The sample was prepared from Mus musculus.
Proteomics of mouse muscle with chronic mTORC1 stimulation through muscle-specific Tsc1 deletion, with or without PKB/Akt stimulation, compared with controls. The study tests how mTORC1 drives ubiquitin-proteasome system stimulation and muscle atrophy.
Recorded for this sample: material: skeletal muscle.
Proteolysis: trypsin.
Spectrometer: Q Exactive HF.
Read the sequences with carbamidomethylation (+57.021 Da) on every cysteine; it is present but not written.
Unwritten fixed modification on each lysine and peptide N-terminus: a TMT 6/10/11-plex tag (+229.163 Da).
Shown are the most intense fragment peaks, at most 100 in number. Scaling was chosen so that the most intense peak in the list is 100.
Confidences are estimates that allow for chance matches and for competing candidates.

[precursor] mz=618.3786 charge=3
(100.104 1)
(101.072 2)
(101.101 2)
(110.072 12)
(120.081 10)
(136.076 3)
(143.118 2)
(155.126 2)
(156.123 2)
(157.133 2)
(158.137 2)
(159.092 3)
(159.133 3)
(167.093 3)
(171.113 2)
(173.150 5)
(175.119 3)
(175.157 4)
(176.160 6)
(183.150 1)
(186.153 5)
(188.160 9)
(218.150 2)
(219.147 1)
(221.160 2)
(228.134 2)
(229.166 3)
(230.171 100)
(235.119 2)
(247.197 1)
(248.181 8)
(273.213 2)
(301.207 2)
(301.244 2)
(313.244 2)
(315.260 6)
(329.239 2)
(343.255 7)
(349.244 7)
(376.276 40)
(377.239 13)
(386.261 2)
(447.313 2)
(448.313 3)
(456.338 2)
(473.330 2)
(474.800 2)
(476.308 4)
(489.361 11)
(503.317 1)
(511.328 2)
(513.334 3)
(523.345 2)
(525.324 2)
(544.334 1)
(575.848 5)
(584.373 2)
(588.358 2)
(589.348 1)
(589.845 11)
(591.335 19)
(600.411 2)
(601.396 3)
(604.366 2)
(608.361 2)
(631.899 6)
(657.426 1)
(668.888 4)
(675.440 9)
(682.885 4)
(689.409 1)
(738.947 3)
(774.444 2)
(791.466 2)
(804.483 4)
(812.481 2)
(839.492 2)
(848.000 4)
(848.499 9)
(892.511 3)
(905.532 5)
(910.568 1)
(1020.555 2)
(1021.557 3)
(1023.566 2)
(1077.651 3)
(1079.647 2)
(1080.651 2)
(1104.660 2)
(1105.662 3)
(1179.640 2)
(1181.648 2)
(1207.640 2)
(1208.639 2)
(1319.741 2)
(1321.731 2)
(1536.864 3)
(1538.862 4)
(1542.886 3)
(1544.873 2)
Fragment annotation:
376.276 y1
489.361 y2
675.440 y3
804.483 y4
905.532 y5
631.899 y6^2+
689.409 y7^2+
738.947 y8^2+
377.239 b1
476.308 b2
591.335 b3
474.800 b4^2+
525.324 b5^2+
589.845 b6^2+
682.885 b7^2+
657.426 y3-H2O
349.244 a1
448.313 a2
588.358 int. KTE
120.081 imm. F
159.092 imm. W
230.171 whole tag
Proposed peptide: FVDKTEWIK (confidence 0.99)
Modified residues: only the fixed ones | Molecular formula: C80[13C]12H144N15[15N]3O21 | Calculated mass: 1852.1067 Da | Precursor error: +3.9 ppm | Cleavages seen: 8 of 8 | Source protein: Proteasome adapter and scaffold protein ECM29 (Ecpas, Q6PDI5) | Position in protein: 686-694 | Protein's organism: Mus musculus | Order taken from the database: none